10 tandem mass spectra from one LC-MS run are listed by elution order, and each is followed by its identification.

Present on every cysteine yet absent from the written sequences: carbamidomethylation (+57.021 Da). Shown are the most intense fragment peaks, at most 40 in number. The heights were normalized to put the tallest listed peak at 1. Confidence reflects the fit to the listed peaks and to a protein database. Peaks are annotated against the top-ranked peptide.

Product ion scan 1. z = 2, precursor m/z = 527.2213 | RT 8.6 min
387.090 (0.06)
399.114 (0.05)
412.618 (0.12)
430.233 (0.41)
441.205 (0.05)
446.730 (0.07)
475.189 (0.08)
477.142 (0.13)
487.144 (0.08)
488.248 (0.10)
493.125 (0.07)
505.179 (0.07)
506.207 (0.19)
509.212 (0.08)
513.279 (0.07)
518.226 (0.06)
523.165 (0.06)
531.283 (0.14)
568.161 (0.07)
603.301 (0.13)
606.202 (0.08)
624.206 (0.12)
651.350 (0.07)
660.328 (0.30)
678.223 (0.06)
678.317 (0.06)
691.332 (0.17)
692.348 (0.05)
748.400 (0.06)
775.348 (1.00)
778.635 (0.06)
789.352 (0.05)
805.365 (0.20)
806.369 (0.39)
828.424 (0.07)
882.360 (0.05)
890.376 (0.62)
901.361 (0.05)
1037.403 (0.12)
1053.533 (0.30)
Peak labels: 430.23: y4; 531.28: y5 +T; 660.33: y6 +E; 775.35: y7 +D; 890.38: y8 +D; 523.17: b4; 624.21: b5 +T; 513.28: y5-H2O; 606.20: b5-H2O; 518.23: parent-H2O^2
Top hit: YDDETPTGR
ID confidence: confident
Next best: -
Modifications: none | Calculated mass: 1052.4411 Da | Error: -12.3 ppm | Bond coverage: 5 of 8 | Source protein: adenosine kinase (PDIGIT_LOCUS9495, A0A9W4XSX1) | Protein's organism: Periconia digitata | Precursor neutral mass: 1052.428 Da | Order not fixed by the main ion series: P6-R9

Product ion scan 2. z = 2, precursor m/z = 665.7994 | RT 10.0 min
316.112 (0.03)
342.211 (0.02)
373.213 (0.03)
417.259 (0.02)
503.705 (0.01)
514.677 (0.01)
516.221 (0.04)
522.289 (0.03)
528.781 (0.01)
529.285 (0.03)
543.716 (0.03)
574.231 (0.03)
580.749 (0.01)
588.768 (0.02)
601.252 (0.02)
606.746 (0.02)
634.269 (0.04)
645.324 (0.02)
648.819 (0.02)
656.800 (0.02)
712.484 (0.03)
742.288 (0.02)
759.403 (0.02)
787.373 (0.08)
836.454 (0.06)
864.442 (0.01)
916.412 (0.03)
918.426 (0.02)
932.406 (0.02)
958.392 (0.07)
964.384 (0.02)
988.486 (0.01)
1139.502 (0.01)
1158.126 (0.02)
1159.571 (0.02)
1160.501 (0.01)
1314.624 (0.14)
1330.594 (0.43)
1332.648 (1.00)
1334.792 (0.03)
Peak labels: 373.21: y3 +PTR; 787.37: y6 +YNH; 916.41: y7 +E; 516.22: y8^2 +D; 1160.50: y9 +E; 580.75: y9^2; 958.39: b8; 656.80: parent-H2O^2
Top hit: LGEDEYNHPTR
ID confidence: fairly confident
Next best: -
Modifications: none | Calculated mass: 1329.5949 Da | Error: -8.0 ppm | Bond coverage: 5 of 10 | Source protein: Peptide hydrolase (PDIGIT_LOCUS10627, A0A9W4UK89) | Protein's organism: Periconia digitata | Precursor neutral mass: 1329.584 Da | Order not fixed by the main ion series: L1-G2, Y6-H8, P9-R11

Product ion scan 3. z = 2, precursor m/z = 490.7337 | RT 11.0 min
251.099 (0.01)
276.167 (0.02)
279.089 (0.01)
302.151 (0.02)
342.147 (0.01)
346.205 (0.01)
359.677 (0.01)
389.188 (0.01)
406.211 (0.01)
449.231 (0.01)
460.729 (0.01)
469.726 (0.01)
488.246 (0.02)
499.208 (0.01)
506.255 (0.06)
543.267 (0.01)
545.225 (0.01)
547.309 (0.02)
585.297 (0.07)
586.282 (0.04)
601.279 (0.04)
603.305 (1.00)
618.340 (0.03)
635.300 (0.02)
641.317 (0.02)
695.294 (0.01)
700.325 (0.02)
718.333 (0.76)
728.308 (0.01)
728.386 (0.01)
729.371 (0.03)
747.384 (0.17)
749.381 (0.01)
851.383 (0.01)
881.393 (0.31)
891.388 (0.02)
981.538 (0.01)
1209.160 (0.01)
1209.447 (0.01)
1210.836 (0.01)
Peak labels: 276.17: y2 +TR; 506.26: y4 +TE; 603.31: y5 +P; 718.33: y6 +D; 359.68: y6^2; 881.39: y7 +Y; 488.25: y4-H2O; 585.30: y5-H2O; 586.28: y5-NH3; 700.33: y6-H2O
Top hit: VYDPTETR
ID confidence: confident
Next best: -
Modifications: none | Calculated mass: 979.4611 Da | Error: -8.4 ppm | Bond coverage: 5 of 7 | Source protein: DUF2433 domain-containing protein (PDIGIT_LOCUS5062, A0A9W4XHE6) | Protein's organism: Periconia digitata | Precursor neutral mass: 979.453 Da | Order not fixed by the main ion series: T5-E6, T7-R8

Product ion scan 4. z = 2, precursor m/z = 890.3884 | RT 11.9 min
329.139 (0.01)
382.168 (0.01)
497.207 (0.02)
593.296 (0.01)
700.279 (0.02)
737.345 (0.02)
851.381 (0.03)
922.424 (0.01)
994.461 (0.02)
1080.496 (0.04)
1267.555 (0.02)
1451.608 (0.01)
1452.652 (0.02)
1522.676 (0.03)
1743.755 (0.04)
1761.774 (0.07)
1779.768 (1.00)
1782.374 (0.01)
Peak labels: 593.30: y5; 737.35: y7 +GS; 851.38: y8 +N; 922.42: y9 +A; 1080.50: y11 +SA; 1451.61: y15; 1522.68: y16 +A; 329.14: b4; 700.28: b8; 382.17: b5-H2O; 497.21: b6-NH3; 1779.77: parent
Top hit: EGAAANGESAANGSVSMEK
ID confidence: fairly confident
Next best: -
Modifications: none | Calculated mass: 1778.7741 Da | Error: -6.7 ppm | Bond coverage: 7 of 18 | Source protein: SWIRM-domain-containing protein (PDIGIT_LOCUS7167, A0A9W4XJQ0) | Protein's organism: Periconia digitata | Precursor neutral mass: 1778.762 Da | Order not fixed by the main ion series: E1-A3, A5-E8, S9-A10, G13-S14, V15-K19

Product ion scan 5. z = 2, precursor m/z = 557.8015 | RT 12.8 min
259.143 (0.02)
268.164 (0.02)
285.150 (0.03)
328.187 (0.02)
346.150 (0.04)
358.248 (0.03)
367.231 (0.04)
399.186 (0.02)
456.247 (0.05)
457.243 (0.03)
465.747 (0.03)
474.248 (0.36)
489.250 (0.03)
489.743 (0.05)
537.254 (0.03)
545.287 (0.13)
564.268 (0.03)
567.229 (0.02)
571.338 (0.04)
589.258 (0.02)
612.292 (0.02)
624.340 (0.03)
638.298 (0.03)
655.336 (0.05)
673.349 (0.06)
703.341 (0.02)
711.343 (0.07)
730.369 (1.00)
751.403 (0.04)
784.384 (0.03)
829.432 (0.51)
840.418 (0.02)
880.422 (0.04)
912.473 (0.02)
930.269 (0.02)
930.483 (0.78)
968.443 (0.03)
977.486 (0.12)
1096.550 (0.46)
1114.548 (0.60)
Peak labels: 474.25: y4; 545.29: y5 +A; 673.35: y6 +Q; 730.37: y7 +G; 829.43: y8 +V; 930.48: y9 +T; 465.75: y9^2; 456.25: y4-H2O; 655.34: y6-H2O; 912.47: y9-H2O; 457.24: y9-NH3^2; 268.16: b3-H2O; 367.23: b4-H2O; 624.34: b7-NH3; 399.19: int. APTE
Top hit: AITVGQAPTEK
ID confidence: confident
Next best: -
Modifications: none | Calculated mass: 1113.6030 Da | Error: -13.0 ppm | Bond coverage: 6 of 10 | Source protein: C-1-tetrahydrofolate synthase, cytoplasmic (PDIGIT_LOCUS15398, A0A9W4UXH0) | Protein's organism: Periconia digitata | Precursor neutral mass: 1113.588 Da | Order not fixed by the main ion series: A1-I2, P8-K11

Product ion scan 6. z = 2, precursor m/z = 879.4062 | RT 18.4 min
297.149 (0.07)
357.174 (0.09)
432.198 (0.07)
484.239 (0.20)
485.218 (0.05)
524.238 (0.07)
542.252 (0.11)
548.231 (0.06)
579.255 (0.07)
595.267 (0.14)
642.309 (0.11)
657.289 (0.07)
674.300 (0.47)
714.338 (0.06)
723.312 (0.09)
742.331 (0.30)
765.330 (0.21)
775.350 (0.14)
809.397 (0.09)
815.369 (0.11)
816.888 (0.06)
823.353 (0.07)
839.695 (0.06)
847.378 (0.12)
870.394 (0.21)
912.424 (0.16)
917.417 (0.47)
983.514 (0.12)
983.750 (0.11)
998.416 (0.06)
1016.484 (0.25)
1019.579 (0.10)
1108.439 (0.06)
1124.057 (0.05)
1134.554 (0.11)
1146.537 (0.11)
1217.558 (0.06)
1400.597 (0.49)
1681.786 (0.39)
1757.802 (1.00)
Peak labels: 674.30: y6; 775.35: y7 +T; 917.42: y9 +AA; 1016.48: y10 +V; 815.37: y17^2; 542.25: b7; 742.33: b9 +AE; 912.42: b11 +VA; 524.24: b7-H2O; 714.34: a9; 870.39: parent-H2O^2; 1757.80: parent
Top hit: GAAAAAEAEVAATPAEDDK
ID confidence: fairly confident
Next best: -
Modifications: none | Calculated mass: 1756.8115 Da | Error: -7.8 ppm | Bond coverage: 7 of 18 | Source protein: HMG box domain-containing protein (PDIGIT_LOCUS12421, A0A9W4UPV2) | Protein's organism: Periconia digitata | Precursor neutral mass: 1756.798 Da | Order not fixed by the main ion series: G1-A2, A3-E7, A8-E9, P14-K19

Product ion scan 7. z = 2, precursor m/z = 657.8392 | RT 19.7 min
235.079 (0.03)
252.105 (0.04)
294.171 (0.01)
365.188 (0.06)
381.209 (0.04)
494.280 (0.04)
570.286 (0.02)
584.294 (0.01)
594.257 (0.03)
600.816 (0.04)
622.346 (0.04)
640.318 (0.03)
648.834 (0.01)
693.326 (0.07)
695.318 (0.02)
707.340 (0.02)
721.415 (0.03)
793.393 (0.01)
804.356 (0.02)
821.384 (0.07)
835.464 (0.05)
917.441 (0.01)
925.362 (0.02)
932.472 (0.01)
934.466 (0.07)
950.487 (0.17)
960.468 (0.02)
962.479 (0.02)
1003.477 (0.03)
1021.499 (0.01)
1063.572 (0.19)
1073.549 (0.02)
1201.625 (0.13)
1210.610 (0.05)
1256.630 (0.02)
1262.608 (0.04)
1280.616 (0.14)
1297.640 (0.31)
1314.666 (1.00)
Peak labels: 381.21: y3 +SFK; 622.35: y5 +QI; 721.42: y6 +V; 835.46: y7 +N; 950.49: y8 +D; 1063.57: y9 +I; 600.82: y10^2 +H; 252.11: b2 +NH; 365.19: b3 +I; 594.26: b5 +DN; 693.33: b6 +V; 821.38: b7 +Q; 934.47: b8 +I; 1021.50: b9 +S; 932.47: y8-H2O; 235.08: b2-NH3; 804.36: b7-NH3; 917.44: b8-NH3; 1003.48: b9-H2O; 793.39: a7; 648.83: parent-H2O^2; 1314.67: parent
Top hit: NHIDNVQISFK
ID confidence: confident
Next best: -
Modifications: none | Calculated mass: 1313.6728 Da | Error: -6.8 ppm | Bond coverage: 9 of 10 | Source protein: Glucose-6-phosphate 1-dehydrogenase (PDIGIT_LOCUS6384, A0A9W4UBU6) | Protein's organism: Periconia digitata | Precursor neutral mass: 1313.664 Da | Order not fixed by the main ion series: F10-K11

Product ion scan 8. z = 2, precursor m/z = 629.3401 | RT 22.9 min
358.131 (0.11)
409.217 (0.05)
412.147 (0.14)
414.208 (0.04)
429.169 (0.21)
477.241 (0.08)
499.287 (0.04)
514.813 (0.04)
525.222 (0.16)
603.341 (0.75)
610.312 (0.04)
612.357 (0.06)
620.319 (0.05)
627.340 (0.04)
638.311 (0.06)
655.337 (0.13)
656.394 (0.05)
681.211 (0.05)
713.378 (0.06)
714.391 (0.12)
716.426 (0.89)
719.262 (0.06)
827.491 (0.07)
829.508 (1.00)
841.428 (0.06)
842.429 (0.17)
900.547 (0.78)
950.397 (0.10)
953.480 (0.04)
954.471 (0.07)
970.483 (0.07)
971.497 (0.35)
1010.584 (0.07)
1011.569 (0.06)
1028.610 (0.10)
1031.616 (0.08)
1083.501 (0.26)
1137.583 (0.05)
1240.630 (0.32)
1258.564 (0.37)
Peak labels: 603.34: y6; 716.43: y7 +L; 829.51: y8 +L; 900.55: y9 +A; 1028.61: y10 +Q; 514.81: y10^2; 358.13: b3 +DNQ; 429.17: b4 +A; 655.34: b6 +LL; 499.29: y5-NH3; 1010.58: y10-H2O; 1011.57: y10-NH3; 412.15: b4-NH3; 525.22: b5-NH3; 638.31: b6-NH3; 627.34: a6
Top hit: DNQALLSQGIAK
ID confidence: fairly confident
Next best: -
Modifications: none | Calculated mass: 1256.6725 Da | Error: -5.4 ppm | Bond coverage: 5 of 11 | Source protein: Mannose-6-phosphate isomerase (PDIGIT_LOCUS5715, A0A9W4UB60) | Protein's organism: Periconia digitata | Precursor neutral mass: 1256.666 Da | Order not fixed by the main ion series: D1-N2, S7-K12

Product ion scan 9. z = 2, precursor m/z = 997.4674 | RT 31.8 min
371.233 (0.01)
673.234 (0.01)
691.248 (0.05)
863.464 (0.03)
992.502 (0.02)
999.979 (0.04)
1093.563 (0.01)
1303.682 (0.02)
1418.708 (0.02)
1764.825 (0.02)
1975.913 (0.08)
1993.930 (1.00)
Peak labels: 371.23: y3 +VPR; 863.46: y7; 992.50: y8 +E; 1093.56: y9 +T; 1303.68: y11 +PL; 1418.71: y12 +D; 1764.83: y16; 691.25: b7; 673.23: b7-H2O; 1993.93: parent
Top hit: TQSGSDDPLTESYEIVPR
ID confidence: fairly confident
Next best: -
Modifications: none | Calculated mass: 1992.9276 Da | Error: -3.7 ppm | Bond coverage: 7 of 17 | Source protein: YAG7-like dimerisation domain-containing protein (PDIGIT_LOCUS4164, A0A9W4XGT7) | Protein's organism: Periconia digitata | Precursor neutral mass: 1992.920 Da | Order not fixed by the main ion series: T1-Q2, S3-D6, P8-L9, S12-I15, V16-R18

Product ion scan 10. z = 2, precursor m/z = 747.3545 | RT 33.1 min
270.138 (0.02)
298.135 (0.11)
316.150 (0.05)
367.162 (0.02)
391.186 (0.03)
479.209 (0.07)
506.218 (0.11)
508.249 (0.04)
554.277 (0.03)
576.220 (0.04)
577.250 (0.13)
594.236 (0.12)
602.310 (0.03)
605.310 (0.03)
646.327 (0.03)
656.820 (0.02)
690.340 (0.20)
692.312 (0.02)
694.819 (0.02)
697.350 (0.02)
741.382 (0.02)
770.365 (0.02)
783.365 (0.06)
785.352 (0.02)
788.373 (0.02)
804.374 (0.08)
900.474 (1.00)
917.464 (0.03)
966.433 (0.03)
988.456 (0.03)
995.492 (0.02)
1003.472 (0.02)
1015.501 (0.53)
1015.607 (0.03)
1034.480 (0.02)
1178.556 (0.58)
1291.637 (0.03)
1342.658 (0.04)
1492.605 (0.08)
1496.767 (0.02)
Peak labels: 391.19: y3 +SER; 506.22: y4 +D; 577.25: y5 +A; 690.34: y6 +L; 900.47: y8 +PI; 1015.50: y9 +D; 508.25: y9^2; 1178.56: y10 +Y; 1291.64: y11 +I; 646.33: y11^2; 316.15: b3 +DSI; 479.21: b4 +Y; 594.24: b5 +D; 804.37: b7 +PI; 917.46: b8 +L; 298.14: b3-H2O; 576.22: b5-H2O
Top hit: DSIYDPILADSER
ID confidence: confident
Next best: -
Modifications: none | Calculated mass: 1492.7046 Da | Error: -6.8 ppm | Bond coverage: 8 of 12 | Source protein: Vacuolar protein 8 (PDIGIT_LOCUS14429, A0A9W4US99) | Protein's organism: Periconia digitata | Precursor neutral mass: 1492.694 Da | Order not fixed by the main ion series: D1-S2, P6-I7, S11-R13

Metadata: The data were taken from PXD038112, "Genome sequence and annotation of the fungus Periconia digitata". The material is from Periconia digitata. Sample details: strain: Y3 (CNCM I-4278); material: mycelium. Protease used: trypsin. For these measurements the instrument was timsTOF Pro.